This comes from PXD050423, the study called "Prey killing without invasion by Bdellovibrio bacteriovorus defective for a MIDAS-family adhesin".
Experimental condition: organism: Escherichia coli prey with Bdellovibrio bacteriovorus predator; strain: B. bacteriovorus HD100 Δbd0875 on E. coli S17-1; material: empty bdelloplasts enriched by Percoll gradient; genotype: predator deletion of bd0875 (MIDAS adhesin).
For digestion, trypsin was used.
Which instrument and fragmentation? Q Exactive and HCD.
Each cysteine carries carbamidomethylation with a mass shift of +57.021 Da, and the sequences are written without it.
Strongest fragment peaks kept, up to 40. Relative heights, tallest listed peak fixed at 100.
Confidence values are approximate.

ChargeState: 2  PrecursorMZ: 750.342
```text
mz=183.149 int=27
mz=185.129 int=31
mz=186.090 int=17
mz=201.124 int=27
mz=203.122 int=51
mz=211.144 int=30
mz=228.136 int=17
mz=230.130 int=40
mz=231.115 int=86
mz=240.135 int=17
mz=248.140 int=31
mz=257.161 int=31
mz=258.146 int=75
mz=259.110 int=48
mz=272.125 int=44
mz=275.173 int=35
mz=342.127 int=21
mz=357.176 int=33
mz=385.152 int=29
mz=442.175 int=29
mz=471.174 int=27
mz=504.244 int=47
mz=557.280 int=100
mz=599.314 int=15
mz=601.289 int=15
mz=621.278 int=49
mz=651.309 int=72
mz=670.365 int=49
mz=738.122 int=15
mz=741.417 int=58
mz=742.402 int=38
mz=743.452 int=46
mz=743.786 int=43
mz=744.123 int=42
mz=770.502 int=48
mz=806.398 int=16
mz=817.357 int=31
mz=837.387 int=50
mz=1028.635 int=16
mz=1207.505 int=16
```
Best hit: QFGSGWWFNDQK, strong, 85%; else something unlisted, very weak, 15%
PTMs: none
Chemical formula: C71H90N18O19
Calculated monoisotopic mass: 1498.6630 Da
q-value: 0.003
Observed mass: 1498.669 Da
Order not shown by the fragments: Q1-W6, N9-D10, Q11-K12
Peak labels: 248.140 [a2+] | 257.161 [y2-H2O+] | 258.146 [y2-NH3+] | 259.110 [b2-NH3+] | 275.173 [y2+] | 504.244 [y4+] | 651.309 [y5+] | 837.387 [y6+] | 1207.505 [b10-H2O+]